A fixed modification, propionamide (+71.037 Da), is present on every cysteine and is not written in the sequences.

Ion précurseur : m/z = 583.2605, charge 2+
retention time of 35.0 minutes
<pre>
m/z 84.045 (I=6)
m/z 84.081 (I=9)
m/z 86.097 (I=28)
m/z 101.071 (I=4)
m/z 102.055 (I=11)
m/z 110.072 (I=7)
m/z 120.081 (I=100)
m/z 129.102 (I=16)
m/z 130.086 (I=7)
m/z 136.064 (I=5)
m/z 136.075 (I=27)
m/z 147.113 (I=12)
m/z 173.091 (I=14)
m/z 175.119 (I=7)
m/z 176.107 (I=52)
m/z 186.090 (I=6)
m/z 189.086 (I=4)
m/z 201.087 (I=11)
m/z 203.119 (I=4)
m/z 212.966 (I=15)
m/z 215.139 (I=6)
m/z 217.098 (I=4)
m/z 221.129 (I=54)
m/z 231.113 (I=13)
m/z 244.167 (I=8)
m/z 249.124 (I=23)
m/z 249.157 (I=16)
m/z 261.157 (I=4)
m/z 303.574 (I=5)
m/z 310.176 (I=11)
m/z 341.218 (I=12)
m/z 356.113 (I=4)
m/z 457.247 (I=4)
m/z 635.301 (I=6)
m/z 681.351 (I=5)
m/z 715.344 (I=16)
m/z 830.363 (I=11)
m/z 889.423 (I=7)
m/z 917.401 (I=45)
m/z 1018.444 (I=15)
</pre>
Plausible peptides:
- FTSDGNSFYK | very high
Formula: C53H72N12O18
Precursor error: -2.0 ppm
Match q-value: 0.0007
Source protein: Dipeptidyl peptidase 4 (DPP4, P81425)
Organism: Bos taurus
Precursor neutral mass: 1164.506 Da
Cleavage: one end was not made by the enzyme
Stretches of unproven order: G5-S7
Identified fragments:
<pre>
m/z 84.045 (I=6) (?)
m/z 84.081 (I=9) (imm(K-NH3))
m/z 86.097 (I=28) (?)
m/z 101.071 (I=4) (?)
m/z 102.055 (I=11) (?)
m/z 110.072 (I=7) (?)
m/z 120.081 (I=100) (imm(F))
m/z 129.102 (I=16) (y1-H2O)
m/z 130.086 (I=7) (y1-NH3)
m/z 136.064 (I=5) (?)
m/z 136.075 (I=27) (imm(Y))
m/z 147.113 (I=12) (y1)
m/z 173.091 (I=14) (?)
m/z 175.119 (I=7) (?)
m/z 176.107 (I=52) (?)
m/z 186.090 (I=6) (?)
m/z 189.086 (I=4) (internal-TS)
m/z 201.087 (I=11) (?)
m/z 203.119 (I=4) (?)
m/z 212.966 (I=15) (?)
m/z 215.139 (I=6) (?)
m/z 217.098 (I=4) (?)
m/z 221.129 (I=54) (a2)
m/z 231.113 (I=13) (b2-H2O)
m/z 244.167 (I=8) (?)
m/z 249.124 (I=23) (b2)
m/z 249.157 (I=16) (?)
m/z 261.157 (I=4) (?)
m/z 303.574 (I=5) (?)
m/z 310.176 (I=11) (y2)
m/z 341.218 (I=12) (?)
m/z 356.113 (I=4) (?)
m/z 457.247 (I=4) (y3)
m/z 635.301 (I=6) (?)
m/z 681.351 (I=5) (?)
m/z 715.344 (I=16) (y6)
m/z 830.363 (I=11) (y7)
m/z 889.423 (I=7) (?)
m/z 917.401 (I=45) (y8)
m/z 1018.444 (I=15) (y9)
</pre>

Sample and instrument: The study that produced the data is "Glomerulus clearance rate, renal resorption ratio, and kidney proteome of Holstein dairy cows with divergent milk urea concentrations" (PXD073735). The sample material stems from Bos taurus. Recorded for this sample: strain: German Holstein; material: kidney cortex and medulla; medium: total mixed ration, 15% crude protein. Proteins were cut into peptides with trypsin. The instrument in this experiment was Q Exactive HF.